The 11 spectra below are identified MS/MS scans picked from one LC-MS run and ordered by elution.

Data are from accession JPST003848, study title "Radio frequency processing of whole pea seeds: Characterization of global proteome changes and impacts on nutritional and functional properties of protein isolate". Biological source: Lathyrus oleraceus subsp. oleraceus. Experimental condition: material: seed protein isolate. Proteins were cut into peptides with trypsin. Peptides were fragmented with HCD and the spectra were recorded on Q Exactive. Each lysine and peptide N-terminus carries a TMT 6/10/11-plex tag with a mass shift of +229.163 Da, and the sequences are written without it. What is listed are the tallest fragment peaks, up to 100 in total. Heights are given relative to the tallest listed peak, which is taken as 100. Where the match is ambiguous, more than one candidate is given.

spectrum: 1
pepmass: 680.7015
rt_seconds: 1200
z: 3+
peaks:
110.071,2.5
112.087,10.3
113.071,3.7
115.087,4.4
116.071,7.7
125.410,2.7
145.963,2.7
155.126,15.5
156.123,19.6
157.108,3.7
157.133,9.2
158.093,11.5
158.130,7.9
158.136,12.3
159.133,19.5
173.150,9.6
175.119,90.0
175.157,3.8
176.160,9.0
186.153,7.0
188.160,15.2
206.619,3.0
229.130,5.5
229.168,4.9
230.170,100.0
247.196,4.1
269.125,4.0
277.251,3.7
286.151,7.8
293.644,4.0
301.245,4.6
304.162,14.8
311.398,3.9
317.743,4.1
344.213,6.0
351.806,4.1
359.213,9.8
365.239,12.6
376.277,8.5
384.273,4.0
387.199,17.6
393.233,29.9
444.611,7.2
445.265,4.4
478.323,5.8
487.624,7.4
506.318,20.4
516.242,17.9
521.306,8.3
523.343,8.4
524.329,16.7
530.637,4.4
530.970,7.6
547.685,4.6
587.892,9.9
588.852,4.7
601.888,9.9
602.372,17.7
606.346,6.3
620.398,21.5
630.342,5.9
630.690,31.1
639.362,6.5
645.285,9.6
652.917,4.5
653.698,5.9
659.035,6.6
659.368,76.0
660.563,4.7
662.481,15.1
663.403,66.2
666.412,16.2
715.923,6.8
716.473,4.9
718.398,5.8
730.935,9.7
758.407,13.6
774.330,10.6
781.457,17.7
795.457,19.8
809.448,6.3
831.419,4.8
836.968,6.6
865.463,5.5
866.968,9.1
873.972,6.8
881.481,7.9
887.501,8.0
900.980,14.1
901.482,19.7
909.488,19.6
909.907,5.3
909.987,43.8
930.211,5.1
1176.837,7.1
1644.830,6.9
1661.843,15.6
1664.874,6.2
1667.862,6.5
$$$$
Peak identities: 112.087 [Imm-R-NH3] | 157.108 [y1-H2O] | 158.093 [y1-NH3] | 175.119 [y1] | 230.170 [tag ion] | 286.151 [y2-H2O] | 304.162 [y2] | 359.213 [b1] | 387.199 [y3-CH4SO] | 516.242 [y4-CH4SO] | 601.888 [b4++] | 645.285 [y5-CH4SO] | 659.368 [precursor-CH4SO+++] | 666.412 [b5++] | 716.473 [b2] | 730.935 [b6++] | 774.330 [y6-CH4SO] | 795.457 [b7++] | 1664.874 [y9-NH3]
Putative peptide: EKKEEEEM(+15.99)ER (0.99)
Matched intensity: 36%
Protein's organism: Pisum sativum
Order not fixed by the main ion series: K3-E4

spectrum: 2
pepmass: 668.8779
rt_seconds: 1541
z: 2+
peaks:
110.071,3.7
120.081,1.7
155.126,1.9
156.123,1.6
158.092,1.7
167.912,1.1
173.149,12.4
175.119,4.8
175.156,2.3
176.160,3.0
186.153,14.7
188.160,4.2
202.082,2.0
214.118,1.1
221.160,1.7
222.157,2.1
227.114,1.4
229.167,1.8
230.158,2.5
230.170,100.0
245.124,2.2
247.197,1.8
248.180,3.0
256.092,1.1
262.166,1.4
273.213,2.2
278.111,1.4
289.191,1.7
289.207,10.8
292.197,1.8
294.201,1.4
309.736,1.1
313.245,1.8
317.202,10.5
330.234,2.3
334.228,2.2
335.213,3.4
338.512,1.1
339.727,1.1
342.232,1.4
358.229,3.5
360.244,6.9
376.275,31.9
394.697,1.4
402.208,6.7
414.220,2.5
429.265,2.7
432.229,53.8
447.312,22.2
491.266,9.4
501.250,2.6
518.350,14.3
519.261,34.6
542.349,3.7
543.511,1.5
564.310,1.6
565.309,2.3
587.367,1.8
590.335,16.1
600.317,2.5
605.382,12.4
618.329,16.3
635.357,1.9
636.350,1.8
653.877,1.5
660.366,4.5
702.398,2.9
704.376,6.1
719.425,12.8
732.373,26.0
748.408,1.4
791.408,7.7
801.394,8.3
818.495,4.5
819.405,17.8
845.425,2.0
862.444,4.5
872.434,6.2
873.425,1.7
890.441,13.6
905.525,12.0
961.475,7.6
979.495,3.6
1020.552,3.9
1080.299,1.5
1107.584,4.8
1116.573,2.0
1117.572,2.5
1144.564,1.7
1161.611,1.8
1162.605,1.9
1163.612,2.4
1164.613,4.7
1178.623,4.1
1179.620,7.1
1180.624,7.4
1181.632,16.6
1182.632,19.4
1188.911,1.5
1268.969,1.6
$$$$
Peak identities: 202.082 [internal NS] | 214.118 [internal VN] | 230.170 [tag ion] | 289.207 [a1] | 317.202 [b1] | 376.275 [y1] | 414.220 [b2-H2O] | 432.229 [b2] | 447.312 [y2] | 491.266 [a3] | 501.250 [b3-H2O] | 518.350 [y3] | 519.261 [b3] | 587.367 [y4-H2O] | 590.335 [a4] | 600.317 [b4-H2O] | 605.382 [y4] | 618.329 [b4] | 660.366 [precursor-NH3++] | 702.398 [y5-NH3] | 704.376 [a5] | 719.425 [y5] | 732.373 [b5] | 791.408 [a6] | 801.394 [b6-H2O] | 818.495 [y6] | 819.405 [b6] | 862.444 [a7] | 872.434 [b7-H2O] | 890.441 [b7] | 905.525 [y7] | 961.475 [b8] | 1020.552 [y8]
Putative peptide: SDSVNSAAK (0.99)
Matched intensity: 69%
Protein's organism: Pisum sativum
Order not fixed by the main ion series: none

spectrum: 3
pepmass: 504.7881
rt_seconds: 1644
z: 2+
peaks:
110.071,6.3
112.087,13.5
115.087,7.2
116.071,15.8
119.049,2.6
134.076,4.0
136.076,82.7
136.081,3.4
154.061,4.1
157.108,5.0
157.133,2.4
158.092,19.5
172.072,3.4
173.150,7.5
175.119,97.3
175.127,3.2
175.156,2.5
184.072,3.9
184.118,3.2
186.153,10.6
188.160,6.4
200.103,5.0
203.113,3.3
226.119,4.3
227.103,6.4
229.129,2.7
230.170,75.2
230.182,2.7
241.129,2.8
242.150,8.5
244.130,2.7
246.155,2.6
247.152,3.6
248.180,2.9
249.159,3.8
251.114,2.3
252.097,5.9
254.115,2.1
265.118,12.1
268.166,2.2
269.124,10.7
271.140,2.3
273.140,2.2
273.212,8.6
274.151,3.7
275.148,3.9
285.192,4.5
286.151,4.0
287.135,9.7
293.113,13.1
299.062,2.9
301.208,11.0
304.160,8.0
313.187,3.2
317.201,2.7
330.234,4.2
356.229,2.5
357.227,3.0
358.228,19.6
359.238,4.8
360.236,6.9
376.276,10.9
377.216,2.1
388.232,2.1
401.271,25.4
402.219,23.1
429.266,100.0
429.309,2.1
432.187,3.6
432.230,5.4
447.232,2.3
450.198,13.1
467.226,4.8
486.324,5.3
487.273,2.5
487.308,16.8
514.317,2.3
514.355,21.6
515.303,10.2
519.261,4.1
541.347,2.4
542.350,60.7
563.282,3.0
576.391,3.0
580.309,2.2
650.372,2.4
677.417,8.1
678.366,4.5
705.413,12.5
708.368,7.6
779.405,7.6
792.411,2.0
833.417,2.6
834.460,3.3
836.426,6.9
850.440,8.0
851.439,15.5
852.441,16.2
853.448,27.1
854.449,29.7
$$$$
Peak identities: 112.087 [Imm-R-NH3] | 136.076 [Imm-Y] | 157.108 [y1-H2O] | 158.092 [y1-NH3] | 175.119 [y1] | 230.170 [tag ion] | 242.150 [internal GAI] | 265.118 [internal YE-CO] | 273.212 [a1] | 286.151 [y2-H2O] | 287.135 [y2-NH3] | 293.113 [internal YE] | 301.208 [b1] | 304.160 [y2] | 330.234 [a2] | 358.228 [b2] | 401.271 [a3] | 429.266 [b3] | 450.198 [y3-NH3] | 467.226 [y3] | 514.355 [a4] | 542.350 [b4] | 563.282 [y4-NH3] | 580.309 [y4] | 677.417 [a5] | 705.413 [b5] | 708.368 [y6] | 834.460 [b6]
Putative peptide: AGAIYER (0.99)
Matched intensity: 61%
Order not fixed by the main ion series: none

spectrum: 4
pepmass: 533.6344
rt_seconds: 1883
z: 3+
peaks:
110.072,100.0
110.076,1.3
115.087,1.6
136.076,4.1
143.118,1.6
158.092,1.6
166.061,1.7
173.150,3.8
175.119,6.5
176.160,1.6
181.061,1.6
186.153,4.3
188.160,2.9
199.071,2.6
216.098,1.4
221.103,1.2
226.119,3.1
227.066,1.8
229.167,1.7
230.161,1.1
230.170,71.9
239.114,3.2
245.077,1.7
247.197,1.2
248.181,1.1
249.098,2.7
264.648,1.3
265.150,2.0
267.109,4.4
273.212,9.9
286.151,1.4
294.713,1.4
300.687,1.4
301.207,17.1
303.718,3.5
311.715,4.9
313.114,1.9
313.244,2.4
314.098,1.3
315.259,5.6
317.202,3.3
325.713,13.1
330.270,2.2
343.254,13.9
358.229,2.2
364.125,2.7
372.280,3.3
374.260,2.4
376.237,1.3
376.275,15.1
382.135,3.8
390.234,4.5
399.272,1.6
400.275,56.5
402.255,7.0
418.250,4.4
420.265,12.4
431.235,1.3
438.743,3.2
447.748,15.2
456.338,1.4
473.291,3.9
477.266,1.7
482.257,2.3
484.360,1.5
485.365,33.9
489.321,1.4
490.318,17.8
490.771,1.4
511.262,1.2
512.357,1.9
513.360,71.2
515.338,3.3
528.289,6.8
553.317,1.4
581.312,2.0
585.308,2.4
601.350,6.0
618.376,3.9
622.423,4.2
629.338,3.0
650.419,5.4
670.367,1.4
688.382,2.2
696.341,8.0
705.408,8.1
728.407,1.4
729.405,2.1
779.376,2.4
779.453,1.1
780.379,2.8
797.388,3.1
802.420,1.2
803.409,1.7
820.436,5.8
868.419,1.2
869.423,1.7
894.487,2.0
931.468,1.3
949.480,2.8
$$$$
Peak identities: 110.072 [Imm-H] | 216.098 [internal SQ] | 227.066 [internal ED-H2O] | 230.170 [tag ion] | 239.114 [internal HE-CO] | 245.077 [internal ED] | 249.098 [internal HE-H2O] | 267.109 [internal HE] | 315.259 [a1] | 325.713 [b4++] | 343.254 [b1] | 364.125 [internal HED-H2O] | 372.280 [a2] | 376.275 [y1] | 382.135 [internal HED] | 390.234 [b5++] | 400.275 [b2] | 438.743 [b6-H2O++] | 447.748 [b6++] | 473.291 [y2-NH3] | 482.257 [b7-H2O++] | 485.365 [a3] | 490.318 [y2] | 513.360 [b3] | 601.350 [y3-NH3] | 618.376 [y3] | 622.423 [a4] | 650.419 [b4] | 688.382 [y4-NH3] | 705.408 [y4] | 779.453 [b5] | 802.420 [y5-H2O] | 803.409 [y5-NH3] | 820.436 [y5] | 894.487 [b6] | 931.468 [y6-H2O] | 949.480 [y6]
Putative peptide: LGIHEDSQNK (0.99)
Matched intensity: 73%
Order not fixed by the main ion series: none
Probable co-eluting peptide: STYDTAVTPQQR [z=3] - 175.119 [y1] | 418.250 [b2] | 431.235 [y3] | 528.289 [y4] | 581.312 [b3] | 629.338 [y5] | 696.341 [b4] | 728.407 [y6] | 797.388 [b5] | 868.419 [b6]

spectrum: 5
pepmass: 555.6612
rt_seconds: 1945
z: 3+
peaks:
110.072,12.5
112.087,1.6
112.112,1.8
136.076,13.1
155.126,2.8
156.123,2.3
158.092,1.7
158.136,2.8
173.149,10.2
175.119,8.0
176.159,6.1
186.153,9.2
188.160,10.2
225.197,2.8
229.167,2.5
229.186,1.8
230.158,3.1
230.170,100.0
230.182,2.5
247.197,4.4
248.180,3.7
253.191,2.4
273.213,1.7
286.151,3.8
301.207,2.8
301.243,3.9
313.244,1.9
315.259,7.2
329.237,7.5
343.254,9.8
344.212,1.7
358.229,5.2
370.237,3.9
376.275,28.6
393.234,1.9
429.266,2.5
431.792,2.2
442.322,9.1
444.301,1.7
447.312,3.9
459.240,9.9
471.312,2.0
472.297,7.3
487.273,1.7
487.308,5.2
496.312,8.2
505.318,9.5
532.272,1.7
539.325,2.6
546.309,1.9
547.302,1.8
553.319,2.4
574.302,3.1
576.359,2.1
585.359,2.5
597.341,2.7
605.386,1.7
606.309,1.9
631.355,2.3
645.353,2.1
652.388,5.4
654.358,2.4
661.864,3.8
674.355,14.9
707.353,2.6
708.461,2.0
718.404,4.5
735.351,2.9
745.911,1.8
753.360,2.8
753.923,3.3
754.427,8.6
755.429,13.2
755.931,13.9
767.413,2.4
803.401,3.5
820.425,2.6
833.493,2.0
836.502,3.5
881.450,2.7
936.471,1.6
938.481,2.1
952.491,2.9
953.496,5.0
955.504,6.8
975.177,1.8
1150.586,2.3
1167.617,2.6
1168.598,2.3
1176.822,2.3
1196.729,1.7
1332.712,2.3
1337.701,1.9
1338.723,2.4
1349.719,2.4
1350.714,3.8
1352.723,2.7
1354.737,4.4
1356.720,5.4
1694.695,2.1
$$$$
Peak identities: 230.170 [tag ion] | 315.259 [a1] | 343.254 [b1] | 376.275 [y1] | 431.792 [y3++] | 444.301 [a2] | 472.297 [b2] | 487.308 [y2-H2O] | 496.312 [y4++] | 505.318 [y2] | 597.341 [y6++] | 645.353 [b7++] | 661.864 [y7++] | 674.355 [b4] | 803.401 [b5]
Putative peptide: LESDEKEK (0.99)
Matched intensity: 39%
Order not fixed by the main ion series: S3-D4

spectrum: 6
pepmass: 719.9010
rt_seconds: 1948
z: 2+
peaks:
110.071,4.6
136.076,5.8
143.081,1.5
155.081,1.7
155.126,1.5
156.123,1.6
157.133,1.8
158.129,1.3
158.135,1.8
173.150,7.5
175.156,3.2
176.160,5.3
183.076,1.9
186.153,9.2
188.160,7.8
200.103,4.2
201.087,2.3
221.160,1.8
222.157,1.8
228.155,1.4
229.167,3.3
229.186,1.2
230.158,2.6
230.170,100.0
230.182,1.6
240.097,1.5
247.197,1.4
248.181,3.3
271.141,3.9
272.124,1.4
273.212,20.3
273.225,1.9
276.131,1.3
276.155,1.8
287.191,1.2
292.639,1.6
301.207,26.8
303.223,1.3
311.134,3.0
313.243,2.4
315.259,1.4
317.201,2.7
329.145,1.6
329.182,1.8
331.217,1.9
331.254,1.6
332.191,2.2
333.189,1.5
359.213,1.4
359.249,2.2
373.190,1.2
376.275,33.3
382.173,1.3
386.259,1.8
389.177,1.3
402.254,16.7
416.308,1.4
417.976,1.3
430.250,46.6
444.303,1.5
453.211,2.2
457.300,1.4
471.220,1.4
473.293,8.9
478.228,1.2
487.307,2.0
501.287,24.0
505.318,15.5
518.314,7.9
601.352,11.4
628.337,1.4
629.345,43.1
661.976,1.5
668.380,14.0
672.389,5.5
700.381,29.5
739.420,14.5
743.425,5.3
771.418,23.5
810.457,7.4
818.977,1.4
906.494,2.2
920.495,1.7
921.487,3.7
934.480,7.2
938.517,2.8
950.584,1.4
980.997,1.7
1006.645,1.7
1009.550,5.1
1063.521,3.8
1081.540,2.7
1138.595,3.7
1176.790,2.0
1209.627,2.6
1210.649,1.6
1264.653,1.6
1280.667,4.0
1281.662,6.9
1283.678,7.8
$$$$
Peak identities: 136.076 [Imm-Y] | 143.081 [internal AA] | 183.076 [internal EA-H2O] | 200.103 [internal AQ] | 201.087 [internal EA] | 230.170 [tag ion] | 271.141 [internal AQA] | 273.212 [a1] | 301.207 [b1] | 311.134 [internal EAQ-H2O] | 329.145 [internal EAQ] | 359.249 [y1-NH3] | 376.275 [y1] | 402.254 [a2] | 430.250 [b2] | 473.293 [a3] | 487.307 [y2-H2O] | 501.287 [b3] | 505.318 [y2] | 601.352 [a4] | 629.345 [b4] | 668.380 [y3] | 672.389 [a5] | 700.381 [b5] | 739.420 [y4] | 743.425 [a6] | 771.418 [b6] | 810.457 [y5] | 920.495 [y6-H2O] | 921.487 [y6-NH3] | 934.480 [b7] | 938.517 [y6] | 1009.550 [y7] | 1063.521 [b8] | 1138.595 [y8]
Putative peptide: AEAQAAYEK (0.99)
Matched intensity: 76%
Protein's organism: Pisum sativum
Order not fixed by the main ion series: none

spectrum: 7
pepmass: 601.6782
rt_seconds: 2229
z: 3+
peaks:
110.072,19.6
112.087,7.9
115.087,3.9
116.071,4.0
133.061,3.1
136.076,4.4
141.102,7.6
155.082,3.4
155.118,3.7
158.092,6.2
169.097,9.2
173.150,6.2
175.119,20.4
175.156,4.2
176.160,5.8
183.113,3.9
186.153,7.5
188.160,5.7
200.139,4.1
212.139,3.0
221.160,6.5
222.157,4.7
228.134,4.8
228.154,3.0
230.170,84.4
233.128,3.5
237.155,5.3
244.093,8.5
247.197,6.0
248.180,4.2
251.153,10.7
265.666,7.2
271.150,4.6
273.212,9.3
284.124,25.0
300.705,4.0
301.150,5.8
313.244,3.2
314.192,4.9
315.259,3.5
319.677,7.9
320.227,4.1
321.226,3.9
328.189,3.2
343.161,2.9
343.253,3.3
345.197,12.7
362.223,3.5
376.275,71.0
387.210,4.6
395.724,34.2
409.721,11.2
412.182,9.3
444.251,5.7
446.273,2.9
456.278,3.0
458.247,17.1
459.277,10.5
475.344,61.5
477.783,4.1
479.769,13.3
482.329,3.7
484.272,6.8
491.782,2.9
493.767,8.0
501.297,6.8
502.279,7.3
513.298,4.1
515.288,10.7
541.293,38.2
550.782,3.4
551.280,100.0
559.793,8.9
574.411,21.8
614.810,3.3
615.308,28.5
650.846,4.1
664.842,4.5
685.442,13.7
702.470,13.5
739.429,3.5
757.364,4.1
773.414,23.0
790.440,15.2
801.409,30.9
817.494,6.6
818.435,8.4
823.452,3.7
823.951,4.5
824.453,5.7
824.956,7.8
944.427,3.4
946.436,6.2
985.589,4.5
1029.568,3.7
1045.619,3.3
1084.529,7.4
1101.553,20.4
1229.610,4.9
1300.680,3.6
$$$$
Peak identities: 112.087 [Imm-R-NH3] | 136.076 [Imm-Y] | 141.102 [internal PA-CO] | 155.082 [internal GP] | 169.097 [internal PA] | 200.139 [internal QV-CO] | 228.134 [internal QV] | 230.170 [tag ion] | 244.093 [internal DQ] | 251.153 [b2++] | 271.150 [b3-NH3++] | 284.124 [internal PAD] | 319.677 [b4-NH3++] | 328.189 [b4++] | 343.161 [internal DQV] | 345.197 [b1] | 376.275 [y1] | 409.721 [b5++] | 412.182 [internal PADQ] | 458.247 [b6++] | 475.344 [y2] | 484.272 [b2-NH3] | 493.767 [b7++] | 501.297 [b2] | 541.293 [b3-NH3] | 551.280 [b8++] | 574.411 [y3] | 615.308 [b9++] | 664.842 [b10++] | 685.442 [y4-NH3] | 702.470 [y4] | 790.440 [a5] | 801.409 [b5-NH3] | 817.494 [y5] | 818.435 [b5] | 985.589 [y7] | 1084.529 [b8-NH3] | 1101.553 [b8] | 1229.610 [b9]
Putative peptide: DRGPYPADQVVK (0.99)
Matched intensity: 65%
Protein's organism: Pisum sativum
Order not fixed by the main ion series: G3-P4

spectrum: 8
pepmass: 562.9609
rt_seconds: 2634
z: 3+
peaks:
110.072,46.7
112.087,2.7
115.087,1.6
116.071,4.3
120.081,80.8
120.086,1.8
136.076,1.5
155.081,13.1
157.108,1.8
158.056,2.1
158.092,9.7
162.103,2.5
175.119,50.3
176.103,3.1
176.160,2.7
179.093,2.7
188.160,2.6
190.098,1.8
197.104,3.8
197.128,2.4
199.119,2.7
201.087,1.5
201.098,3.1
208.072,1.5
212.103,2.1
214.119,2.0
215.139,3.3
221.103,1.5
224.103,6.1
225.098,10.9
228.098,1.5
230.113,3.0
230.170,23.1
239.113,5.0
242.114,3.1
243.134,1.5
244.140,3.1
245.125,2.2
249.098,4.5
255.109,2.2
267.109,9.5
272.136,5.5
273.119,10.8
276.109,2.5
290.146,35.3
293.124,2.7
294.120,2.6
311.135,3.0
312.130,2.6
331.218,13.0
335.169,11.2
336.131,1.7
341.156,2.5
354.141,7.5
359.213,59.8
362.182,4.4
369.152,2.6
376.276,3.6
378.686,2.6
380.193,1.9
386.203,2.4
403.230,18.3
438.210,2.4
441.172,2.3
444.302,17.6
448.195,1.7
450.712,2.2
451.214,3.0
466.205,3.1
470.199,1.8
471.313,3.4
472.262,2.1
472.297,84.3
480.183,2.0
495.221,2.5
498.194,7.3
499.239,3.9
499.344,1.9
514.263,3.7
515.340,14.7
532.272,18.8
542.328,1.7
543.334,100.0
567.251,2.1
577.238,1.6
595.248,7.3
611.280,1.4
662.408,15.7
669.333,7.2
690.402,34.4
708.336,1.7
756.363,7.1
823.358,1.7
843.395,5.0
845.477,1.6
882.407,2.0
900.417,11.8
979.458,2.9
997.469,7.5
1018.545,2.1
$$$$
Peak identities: 110.072 [Imm-H] | 112.087 [Imm-R-NH3] | 120.081 [Imm-F] | 155.081 [internal PG] | 157.108 [y1-H2O] | 158.092 [y1-NH3] | 175.119 [y1] | 197.104 [internal SH-CO] | 215.139 [internal EI-CO] | 224.103 [internal PGS-H2O] | 225.098 [internal SH] | 230.170 [tag ion] | 239.113 [internal HE-CO] | 242.114 [internal PGS] | 243.134 [internal EI] | 249.098 [internal HE-H2O] | 267.109 [internal HE] | 272.136 [y2-H2O] | 273.119 [y2-NH3] | 290.146 [y2] | 294.120 [internal SSH-H2O] | 312.130 [internal SSH] | 331.218 [a1] | 335.169 [y5++] | 336.131 [internal SHE-H2O] | 354.141 [internal SHE] | 359.213 [b1] | 362.182 [internal HEI-H2O] | 369.152 [internal GSSH] | 378.686 [y6++] | 380.193 [internal HEI] | 386.203 [y3-NH3] | 403.230 [y3] | 441.172 [internal SSHE] | 444.302 [a2] | 450.712 [y8++] | 466.205 [internal PGSSH] | 472.297 [b2] | 495.221 [internal HEID] | 499.239 [y9++] | 514.263 [y4-H2O] | 515.340 [a3] | 532.272 [y4] | 543.334 [b3] | 595.248 [internal PGSSHE] | 662.408 [a4] | 669.333 [y5] | 690.402 [b4] | 756.363 [y6] | 843.395 [y7] | 882.407 [y8-H2O] | 900.417 [y8] | 979.458 [y9-H2O] | 997.469 [y9] | 1018.545 [b8]
Putative peptide: ELAFPGSSHEIDR (0.99)
Matched intensity: 88%
Protein's organism: Pisum sativum
Order not fixed by the main ion series: none

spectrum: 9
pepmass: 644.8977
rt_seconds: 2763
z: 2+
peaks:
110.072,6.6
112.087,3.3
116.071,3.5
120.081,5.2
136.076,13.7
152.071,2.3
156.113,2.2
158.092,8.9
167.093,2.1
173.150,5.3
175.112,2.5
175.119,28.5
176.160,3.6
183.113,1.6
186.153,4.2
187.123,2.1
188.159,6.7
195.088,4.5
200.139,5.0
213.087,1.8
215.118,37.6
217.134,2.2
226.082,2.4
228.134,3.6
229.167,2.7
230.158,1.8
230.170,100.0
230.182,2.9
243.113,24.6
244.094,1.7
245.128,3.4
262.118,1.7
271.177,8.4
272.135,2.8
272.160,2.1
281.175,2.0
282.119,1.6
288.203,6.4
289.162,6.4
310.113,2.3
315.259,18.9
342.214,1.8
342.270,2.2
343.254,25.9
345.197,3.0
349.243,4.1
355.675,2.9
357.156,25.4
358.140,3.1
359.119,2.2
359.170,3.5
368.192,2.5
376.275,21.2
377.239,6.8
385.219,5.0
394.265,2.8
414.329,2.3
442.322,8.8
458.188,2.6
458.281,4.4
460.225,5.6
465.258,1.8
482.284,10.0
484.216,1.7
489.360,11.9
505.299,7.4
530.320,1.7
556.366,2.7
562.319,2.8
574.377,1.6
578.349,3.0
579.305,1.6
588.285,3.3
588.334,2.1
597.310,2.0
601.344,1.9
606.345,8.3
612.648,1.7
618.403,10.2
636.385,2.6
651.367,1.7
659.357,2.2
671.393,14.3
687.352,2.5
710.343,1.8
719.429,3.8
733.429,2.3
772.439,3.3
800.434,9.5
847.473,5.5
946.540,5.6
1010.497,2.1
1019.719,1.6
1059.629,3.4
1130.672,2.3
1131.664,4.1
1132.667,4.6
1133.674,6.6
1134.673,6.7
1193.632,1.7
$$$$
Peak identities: 230.170 [tag ion] | 315.259 [a1] | 343.254 [b1] | 359.119 [internal NDE] | 376.275 [y1] | 414.329 [a2] | 442.322 [b2] | 458.188 [internal VNDE] | 465.258 [y6-NH3++] | 489.360 [y2] | 556.366 [b3] | 618.403 [y3] | 636.385 [precursor-NH3++] | 671.393 [b4] | 733.429 [y4] | 772.439 [a5] | 800.434 [b5] | 847.473 [y5] | 946.540 [y6]
Putative peptide: IVNDELK (0.99)
Matched intensity: 39%
Order not fixed by the main ion series: none

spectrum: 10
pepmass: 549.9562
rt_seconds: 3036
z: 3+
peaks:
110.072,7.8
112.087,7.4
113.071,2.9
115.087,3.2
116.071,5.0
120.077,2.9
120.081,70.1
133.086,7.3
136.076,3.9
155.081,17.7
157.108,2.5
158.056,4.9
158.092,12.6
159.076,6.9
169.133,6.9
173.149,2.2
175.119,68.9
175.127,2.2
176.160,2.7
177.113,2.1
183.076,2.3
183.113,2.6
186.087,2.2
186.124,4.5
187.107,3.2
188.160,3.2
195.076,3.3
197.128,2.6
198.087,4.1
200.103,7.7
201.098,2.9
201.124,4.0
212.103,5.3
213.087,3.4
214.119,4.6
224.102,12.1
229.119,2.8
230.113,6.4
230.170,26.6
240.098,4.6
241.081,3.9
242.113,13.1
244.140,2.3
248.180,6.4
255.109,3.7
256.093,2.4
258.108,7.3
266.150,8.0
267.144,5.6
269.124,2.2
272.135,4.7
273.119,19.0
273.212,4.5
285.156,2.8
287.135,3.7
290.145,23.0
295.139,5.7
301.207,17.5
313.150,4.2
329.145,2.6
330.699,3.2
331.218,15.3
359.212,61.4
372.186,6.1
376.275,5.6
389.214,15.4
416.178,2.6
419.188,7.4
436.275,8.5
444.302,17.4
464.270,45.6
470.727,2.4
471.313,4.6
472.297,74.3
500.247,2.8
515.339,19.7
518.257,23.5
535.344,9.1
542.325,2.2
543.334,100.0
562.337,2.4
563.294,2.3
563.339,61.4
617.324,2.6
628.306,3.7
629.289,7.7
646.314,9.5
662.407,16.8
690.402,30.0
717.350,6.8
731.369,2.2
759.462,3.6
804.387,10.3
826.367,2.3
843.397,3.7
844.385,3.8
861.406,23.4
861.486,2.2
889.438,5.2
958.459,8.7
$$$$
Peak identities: 112.087 [Imm-R-NH3] | 120.081 [Imm-F] | 155.081 [internal PG] | 157.108 [y1-H2O] | 158.092 [y1-NH3] | 159.076 [internal SA] | 175.119 [y1] | 200.103 [internal AQ] | 201.124 [internal EV-CO] | 224.102 [internal PGS-H2O] | 229.119 [internal EV] | 230.113 [internal QE-CO] | 230.170 [tag ion] | 240.098 [internal QE-H2O] | 242.113 [internal PGS] | 258.108 [internal QE] | 269.124 [internal SAQ-H2O] | 272.135 [y2-H2O] | 273.119 [y2-NH3] | 287.135 [internal SAQ] | 290.145 [y2] | 313.150 [internal PGSA] | 329.145 [internal AQE] | 331.218 [a1] | 359.212 [b1] | 372.186 [y3-NH3] | 389.214 [y3] | 416.178 [internal SAQE] | 444.302 [a2] | 470.727 [y9-H2O++] | 472.297 [b2] | 500.247 [y4-H2O] | 515.339 [a3] | 518.257 [y4] | 543.334 [b3] | 628.306 [y5-H2O] | 629.289 [y5-NH3] | 646.314 [y5] | 662.407 [a4] | 690.402 [b4] | 717.350 [y6] | 804.387 [y7] | 843.397 [y8-H2O] | 844.385 [y8-NH3] | 861.406 [y8] | 958.459 [y9]
Putative peptide: ELAFPGSAQEVDR (0.99)
Matched intensity: 71%
Order not fixed by the main ion series: none

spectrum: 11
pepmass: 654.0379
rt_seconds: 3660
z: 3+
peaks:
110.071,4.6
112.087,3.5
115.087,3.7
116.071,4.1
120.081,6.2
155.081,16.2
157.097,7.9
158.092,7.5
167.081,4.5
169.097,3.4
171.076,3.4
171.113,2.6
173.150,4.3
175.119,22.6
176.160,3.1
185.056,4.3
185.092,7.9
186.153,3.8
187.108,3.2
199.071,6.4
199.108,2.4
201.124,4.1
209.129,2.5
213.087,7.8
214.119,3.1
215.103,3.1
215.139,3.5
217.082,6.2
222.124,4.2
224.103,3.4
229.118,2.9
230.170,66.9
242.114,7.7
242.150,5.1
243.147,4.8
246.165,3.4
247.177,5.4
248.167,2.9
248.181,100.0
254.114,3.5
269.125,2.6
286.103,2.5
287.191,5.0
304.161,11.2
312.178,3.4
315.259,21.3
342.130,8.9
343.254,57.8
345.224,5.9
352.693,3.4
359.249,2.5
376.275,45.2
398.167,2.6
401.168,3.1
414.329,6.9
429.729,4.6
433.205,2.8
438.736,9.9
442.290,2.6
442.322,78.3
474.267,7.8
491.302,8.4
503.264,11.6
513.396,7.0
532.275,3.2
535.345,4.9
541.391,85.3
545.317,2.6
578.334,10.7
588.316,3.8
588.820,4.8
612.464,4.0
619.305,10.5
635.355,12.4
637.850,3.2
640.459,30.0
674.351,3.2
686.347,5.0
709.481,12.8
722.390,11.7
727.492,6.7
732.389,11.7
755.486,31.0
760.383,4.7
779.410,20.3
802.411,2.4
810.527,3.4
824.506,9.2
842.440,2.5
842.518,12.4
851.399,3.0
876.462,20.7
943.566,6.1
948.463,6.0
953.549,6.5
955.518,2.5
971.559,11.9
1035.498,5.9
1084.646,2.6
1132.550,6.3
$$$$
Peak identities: 155.081 [internal PG] | 187.108 [internal VD-CO] | 199.071 [internal SE-H2O] | 215.103 [internal VD] | 217.082 [internal SE] | 224.103 [internal PGS-H2O] | 230.170 [tag ion] | 242.114 [internal PGS] | 315.259 [a1] | 343.254 [b1] | 352.693 [y5-H2O++] | 359.249 [y1-NH3] | 376.275 [y1] | 414.329 [a2] | 429.729 [y7-H2O++] | 438.736 [y7++] | 442.322 [b2] | 491.302 [y2] | 513.396 [a3] | 541.391 [b3] | 578.334 [y3] | 612.464 [a4] | 635.355 [y4] | 640.459 [b4] | 722.390 [y5] | 727.492 [a5] | 755.486 [b5] | 779.410 [y6] | 824.506 [b6-H2O] | 842.518 [b6] | 876.462 [y7] | 943.566 [a7] | 953.549 [b7-H2O] | 971.559 [b7] | 1084.646 [b8]
Putative peptide: IVVVDSELPGSGSDK (0.99)
Matched intensity: 60%
Protein's organism: Pisum sativum
Order not fixed by the main ion series: none